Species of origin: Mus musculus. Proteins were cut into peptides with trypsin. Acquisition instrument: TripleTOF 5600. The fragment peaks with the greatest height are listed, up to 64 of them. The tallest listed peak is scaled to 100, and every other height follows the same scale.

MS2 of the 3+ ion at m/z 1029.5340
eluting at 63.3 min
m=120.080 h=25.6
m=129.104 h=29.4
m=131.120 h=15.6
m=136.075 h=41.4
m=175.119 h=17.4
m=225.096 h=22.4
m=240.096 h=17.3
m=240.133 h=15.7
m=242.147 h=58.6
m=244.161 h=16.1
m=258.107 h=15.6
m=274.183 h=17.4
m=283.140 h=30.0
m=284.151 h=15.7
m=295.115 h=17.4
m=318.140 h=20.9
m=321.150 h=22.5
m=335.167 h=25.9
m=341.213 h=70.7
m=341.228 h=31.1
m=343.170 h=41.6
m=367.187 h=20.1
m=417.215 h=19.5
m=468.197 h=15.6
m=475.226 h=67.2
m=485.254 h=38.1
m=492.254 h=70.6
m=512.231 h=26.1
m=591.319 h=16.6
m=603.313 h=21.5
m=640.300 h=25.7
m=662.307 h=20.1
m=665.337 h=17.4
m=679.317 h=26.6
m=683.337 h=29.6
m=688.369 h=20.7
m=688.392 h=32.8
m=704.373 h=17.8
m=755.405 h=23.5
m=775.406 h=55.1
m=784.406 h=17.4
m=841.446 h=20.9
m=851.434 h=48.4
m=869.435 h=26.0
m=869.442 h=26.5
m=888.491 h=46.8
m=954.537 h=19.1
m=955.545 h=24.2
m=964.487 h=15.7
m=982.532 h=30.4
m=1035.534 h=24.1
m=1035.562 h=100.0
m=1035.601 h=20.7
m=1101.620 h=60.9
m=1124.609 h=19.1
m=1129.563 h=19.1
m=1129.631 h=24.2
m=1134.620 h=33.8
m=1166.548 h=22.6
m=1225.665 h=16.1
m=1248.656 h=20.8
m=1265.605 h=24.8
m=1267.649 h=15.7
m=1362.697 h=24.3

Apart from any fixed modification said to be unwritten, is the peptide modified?
No reportable modification.

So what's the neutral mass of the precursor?
Evaluating 3 × (m/z − 1.00728) gives 3085.580 Da.

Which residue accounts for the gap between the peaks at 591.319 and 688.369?
Between the peaks lies a gap of 97.050, matching proline (P), for which the residue mass is 97.053.

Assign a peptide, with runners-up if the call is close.
- LQVYPLHSSVTLEEQNNVFLSPVPGYR (0.99)

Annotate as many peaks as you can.
175.12 y1, 492.25 y4, 591.32 y5, 688.37 y6, 775.41 y7, 888.49 y8, 1035.56 y9, 1134.62 y10, 1248.66 y11, 1362.70 y12, 242.15 b2, 341.21 b3, 1124.61 b10, 1225.67 b11, 321.15 y2-NH3, 475.23 y4-NH3, 318.14 int PGY, 120.08 immonium F, 136.08 immonium Y

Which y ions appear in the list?
y1, y4, y5, y6, y7, y8, y9, y10, y11 and y12.

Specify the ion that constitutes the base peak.
The peak at m/z 1035.562 belongs to y9, i.e. the last 9 residues (FLSPVPGYR), charge 1+.

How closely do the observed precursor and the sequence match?
Theory gives m/z 1029.5364; the error is then -2.3 ppm.